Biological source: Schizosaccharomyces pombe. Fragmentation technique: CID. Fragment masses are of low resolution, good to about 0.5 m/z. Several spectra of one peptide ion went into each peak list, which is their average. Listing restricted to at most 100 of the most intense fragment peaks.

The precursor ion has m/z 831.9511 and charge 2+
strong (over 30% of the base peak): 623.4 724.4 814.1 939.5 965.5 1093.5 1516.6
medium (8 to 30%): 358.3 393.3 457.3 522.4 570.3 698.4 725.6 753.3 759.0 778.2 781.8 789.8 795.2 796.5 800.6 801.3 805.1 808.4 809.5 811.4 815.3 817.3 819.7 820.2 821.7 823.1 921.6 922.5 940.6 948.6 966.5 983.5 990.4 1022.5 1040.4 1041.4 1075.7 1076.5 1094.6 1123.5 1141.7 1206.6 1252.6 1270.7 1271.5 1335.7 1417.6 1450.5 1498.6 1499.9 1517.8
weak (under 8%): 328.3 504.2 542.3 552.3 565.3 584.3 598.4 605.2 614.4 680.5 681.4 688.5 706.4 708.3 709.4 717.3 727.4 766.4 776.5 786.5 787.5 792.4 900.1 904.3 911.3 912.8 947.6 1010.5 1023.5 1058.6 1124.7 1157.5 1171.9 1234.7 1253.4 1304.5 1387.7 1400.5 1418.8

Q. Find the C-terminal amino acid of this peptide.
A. K, that is, lysine.

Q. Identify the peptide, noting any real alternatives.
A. VLDELQQITTEFVK
Reliability: 0.99

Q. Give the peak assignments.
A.
y3	393.3
y4	522.4
y5	623.4
y6	724.4
y8	965.5
y9	1093.5
y10	1206.6
y11	1335.7
y12	1450.5
b3	328.3
b4	457.3
b5	570.3
b6	698.4
b8	939.5
b9	1040.4
b10	1141.7
b11	1270.7
b12	1417.6
b13	1516.6
y4-H2O	504.2
y5-H2O	605.2
y6-H2O	706.4
y8-H2O	947.6
y9-NH3	1076.5
b5-H2O	552.3
b6-H2O	680.5
b7-H2O	808.4
b7-NH3	809.5
b8-H2O	921.6
b8-NH3	922.5
b9-H2O	1022.5
b10-H2O	1123.5
b11-H2O	1252.6
a5	542.3
precursor-H2O++	823.1
y6 iso1	725.6
b8 iso1	940.6
y8 iso1	966.5
b9 iso1	1041.4
y9 iso1	1094.6
b11-H2O iso1	1253.4
b11 iso1	1271.5

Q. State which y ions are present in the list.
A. y3, y4, y5, y6, y8, y9, y10, y11 and y12.

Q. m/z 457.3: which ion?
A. That's b4 at m/z 457.3, in other words the first 4 residues (VLDE), charge 1+.

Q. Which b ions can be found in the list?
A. b3, b4, b5, b6, b8, b9, b10, b11, b12 and b13.